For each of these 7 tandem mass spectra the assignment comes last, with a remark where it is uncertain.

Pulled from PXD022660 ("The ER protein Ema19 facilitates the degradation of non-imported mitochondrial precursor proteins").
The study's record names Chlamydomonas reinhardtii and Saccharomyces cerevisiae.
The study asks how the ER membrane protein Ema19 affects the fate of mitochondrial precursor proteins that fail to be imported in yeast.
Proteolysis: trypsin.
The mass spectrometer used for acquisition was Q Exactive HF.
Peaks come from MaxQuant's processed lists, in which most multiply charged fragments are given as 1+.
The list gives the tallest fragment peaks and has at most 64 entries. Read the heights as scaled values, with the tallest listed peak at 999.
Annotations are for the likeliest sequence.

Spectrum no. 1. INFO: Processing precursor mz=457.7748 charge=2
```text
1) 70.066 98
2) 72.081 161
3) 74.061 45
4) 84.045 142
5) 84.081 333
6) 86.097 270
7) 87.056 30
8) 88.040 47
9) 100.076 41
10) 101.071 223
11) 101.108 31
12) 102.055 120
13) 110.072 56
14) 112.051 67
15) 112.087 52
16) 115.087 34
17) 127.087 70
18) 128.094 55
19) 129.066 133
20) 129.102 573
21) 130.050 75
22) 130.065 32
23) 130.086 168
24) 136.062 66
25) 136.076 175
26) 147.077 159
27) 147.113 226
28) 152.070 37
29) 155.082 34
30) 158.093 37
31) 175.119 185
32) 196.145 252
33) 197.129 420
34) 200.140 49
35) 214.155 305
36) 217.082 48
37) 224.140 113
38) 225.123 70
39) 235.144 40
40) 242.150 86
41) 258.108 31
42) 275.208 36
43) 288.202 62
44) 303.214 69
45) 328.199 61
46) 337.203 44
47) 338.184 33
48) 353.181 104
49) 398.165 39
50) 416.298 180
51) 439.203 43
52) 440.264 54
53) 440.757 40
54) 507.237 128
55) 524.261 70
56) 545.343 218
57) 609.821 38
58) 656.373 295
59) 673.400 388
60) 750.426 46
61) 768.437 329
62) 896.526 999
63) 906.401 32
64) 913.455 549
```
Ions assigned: y1 147.113, y2 303.214, y3 416.298, y4 545.343, y5 673.400, y5++ 337.203, b2 242.150, b6 768.437, y1-H2O 129.102, y1-NH3 130.086, y5-NH3 656.373, y5-H2O++ 328.199, b2-H2O 224.140, b2-NH3 225.123, b3-NH3 353.181, b6-H2O 750.426, a1 101.071, a2 214.155, imm E-H2O 84.045, imm K-NH3 84.081, imm L/I 86.097, imm K 101.108, imm E 102.055, imm R-NH3 112.087
Peptide: QIQELRK
ID confidence: 0.85
Also possible: something else 0.15
Neutral mass: 913.535 Da

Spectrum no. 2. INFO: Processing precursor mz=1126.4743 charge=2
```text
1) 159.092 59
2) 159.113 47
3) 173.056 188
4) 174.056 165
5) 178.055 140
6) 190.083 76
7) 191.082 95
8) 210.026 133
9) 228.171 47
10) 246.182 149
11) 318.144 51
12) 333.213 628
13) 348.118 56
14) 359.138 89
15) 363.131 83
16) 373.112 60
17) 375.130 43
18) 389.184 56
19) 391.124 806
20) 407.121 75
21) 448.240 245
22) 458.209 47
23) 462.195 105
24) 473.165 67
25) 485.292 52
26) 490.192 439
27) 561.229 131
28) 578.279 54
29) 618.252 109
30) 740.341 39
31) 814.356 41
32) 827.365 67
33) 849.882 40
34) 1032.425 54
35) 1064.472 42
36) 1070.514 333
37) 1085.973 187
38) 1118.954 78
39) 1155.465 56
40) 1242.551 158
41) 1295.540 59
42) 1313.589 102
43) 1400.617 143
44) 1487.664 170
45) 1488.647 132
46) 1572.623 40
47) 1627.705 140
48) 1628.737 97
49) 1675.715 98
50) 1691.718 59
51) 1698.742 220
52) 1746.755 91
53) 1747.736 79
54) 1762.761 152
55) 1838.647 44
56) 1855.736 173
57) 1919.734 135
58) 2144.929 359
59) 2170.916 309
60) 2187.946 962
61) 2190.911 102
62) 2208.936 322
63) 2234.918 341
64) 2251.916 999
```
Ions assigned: nothing assigned
Peptide: no confident match
Neutral mass: 2250.934 Da

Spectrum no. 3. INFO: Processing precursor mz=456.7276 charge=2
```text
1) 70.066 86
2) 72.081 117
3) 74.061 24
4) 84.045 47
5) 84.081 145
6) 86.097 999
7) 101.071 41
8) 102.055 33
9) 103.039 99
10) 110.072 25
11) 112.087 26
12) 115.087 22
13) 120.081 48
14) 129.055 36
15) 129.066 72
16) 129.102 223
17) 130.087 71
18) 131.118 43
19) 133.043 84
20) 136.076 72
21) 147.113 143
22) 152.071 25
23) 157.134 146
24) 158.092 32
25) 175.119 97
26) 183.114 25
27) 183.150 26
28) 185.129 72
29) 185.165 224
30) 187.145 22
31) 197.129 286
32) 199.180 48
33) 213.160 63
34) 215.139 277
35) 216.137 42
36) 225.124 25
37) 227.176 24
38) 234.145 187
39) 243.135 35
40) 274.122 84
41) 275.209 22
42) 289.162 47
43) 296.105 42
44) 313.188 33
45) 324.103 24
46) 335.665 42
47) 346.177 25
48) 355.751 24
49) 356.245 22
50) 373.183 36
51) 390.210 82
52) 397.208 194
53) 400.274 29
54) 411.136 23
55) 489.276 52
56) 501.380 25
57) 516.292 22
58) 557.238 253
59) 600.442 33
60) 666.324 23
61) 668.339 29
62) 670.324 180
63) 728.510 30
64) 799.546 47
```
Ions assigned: y1 147.113, y2 234.145, y3 397.208, y4 557.238, y5 670.324, y5++ 335.665, b2 243.135, y1-H2O 129.102, y1-NH3 130.087, y2-H2O 216.137, b2-H2O 225.124, a1 102.055, a2 215.139, internal IL-CO 199.180, internal IL 227.176, internal LC[+57.0215] 274.122, internal C[+57.0215]Y-CO 296.105, internal C[+57.0215]Y 324.103, internal C[+57.0215]YS 411.136, imm E-H2O 84.045, imm K-NH3 84.081, imm L/I 86.097, imm C(cam) 133.043, imm Y 136.076
Peptide: EILC[+57.0215]YSK
ID confidence: 0.85
Also possible: something else 0.15
Neutral mass: 911.441 Da

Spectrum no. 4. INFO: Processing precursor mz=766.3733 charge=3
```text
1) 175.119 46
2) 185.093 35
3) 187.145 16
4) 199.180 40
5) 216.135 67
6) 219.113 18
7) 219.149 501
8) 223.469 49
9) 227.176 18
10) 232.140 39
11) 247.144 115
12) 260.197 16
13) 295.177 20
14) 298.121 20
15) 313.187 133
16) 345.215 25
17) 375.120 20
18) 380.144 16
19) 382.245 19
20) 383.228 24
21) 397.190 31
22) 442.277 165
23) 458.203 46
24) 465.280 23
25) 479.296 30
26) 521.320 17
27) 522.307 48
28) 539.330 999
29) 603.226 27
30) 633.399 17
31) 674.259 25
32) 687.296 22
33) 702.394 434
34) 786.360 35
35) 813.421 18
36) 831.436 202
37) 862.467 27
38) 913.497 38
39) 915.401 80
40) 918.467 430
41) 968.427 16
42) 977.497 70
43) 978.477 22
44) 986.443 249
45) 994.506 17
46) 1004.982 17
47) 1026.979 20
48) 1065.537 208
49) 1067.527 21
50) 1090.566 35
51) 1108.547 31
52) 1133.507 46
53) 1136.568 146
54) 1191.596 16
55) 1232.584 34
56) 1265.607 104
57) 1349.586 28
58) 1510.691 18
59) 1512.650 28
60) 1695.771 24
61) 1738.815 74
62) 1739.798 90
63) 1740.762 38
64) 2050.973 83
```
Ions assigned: nothing assigned
Peptide: no confident match
Neutral mass: 2296.098 Da

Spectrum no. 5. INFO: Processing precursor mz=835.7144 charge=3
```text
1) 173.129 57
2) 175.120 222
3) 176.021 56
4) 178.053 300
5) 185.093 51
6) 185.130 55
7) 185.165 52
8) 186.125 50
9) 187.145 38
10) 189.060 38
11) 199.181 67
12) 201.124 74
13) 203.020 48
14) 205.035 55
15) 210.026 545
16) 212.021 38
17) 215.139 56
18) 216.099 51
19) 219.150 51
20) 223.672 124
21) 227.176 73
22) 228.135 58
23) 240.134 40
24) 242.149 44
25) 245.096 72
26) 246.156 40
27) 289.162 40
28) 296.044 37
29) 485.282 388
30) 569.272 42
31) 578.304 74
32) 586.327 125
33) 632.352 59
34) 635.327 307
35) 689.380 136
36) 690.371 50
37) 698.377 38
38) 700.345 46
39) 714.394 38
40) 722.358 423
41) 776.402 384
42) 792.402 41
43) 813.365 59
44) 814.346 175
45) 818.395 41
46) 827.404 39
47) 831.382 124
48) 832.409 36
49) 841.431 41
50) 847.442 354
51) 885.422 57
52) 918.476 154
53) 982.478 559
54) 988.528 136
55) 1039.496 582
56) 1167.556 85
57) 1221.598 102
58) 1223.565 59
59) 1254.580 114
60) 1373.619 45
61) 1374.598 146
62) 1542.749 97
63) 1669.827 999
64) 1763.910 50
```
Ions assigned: nothing assigned
Peptide: no peptide assigned
Neutral mass: 2504.121 Da

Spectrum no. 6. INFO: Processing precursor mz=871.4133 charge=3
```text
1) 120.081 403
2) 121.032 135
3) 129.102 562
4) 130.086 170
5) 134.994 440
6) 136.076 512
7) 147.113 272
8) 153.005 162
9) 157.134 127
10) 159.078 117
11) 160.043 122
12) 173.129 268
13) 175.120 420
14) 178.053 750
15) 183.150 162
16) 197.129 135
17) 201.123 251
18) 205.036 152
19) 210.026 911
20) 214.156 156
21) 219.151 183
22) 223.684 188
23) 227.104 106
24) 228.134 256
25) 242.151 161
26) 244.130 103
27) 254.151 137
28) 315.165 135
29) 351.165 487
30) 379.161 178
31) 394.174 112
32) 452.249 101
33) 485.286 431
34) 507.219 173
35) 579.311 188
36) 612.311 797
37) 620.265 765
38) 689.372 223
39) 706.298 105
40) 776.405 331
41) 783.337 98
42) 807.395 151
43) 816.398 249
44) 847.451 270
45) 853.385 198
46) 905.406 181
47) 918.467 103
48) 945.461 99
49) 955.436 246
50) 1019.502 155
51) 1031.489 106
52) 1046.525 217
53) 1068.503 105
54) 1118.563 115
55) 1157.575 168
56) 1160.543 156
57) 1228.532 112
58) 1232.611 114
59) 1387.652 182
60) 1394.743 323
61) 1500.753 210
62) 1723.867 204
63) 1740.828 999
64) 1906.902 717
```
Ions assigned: nothing assigned
Peptide: unassigned
Neutral mass: 2611.218 Da

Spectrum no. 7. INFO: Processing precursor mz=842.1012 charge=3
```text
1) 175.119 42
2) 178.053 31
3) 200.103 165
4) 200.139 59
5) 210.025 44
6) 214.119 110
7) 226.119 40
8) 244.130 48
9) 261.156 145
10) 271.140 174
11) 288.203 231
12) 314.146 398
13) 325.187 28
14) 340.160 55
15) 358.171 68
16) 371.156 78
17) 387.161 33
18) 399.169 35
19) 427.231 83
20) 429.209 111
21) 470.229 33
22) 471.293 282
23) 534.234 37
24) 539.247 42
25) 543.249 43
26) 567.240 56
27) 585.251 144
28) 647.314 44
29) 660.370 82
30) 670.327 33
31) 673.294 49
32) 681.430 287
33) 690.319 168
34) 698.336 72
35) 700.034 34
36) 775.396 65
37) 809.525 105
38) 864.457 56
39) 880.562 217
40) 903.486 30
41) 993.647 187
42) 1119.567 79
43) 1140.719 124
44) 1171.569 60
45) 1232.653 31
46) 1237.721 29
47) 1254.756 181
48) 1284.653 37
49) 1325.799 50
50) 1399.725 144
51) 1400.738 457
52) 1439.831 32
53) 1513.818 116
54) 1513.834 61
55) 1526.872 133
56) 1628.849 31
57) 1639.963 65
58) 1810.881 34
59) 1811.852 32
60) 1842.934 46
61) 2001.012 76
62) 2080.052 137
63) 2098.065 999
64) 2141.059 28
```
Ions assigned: nothing assigned
Peptide: unidentified
Neutral mass: 2523.282 Da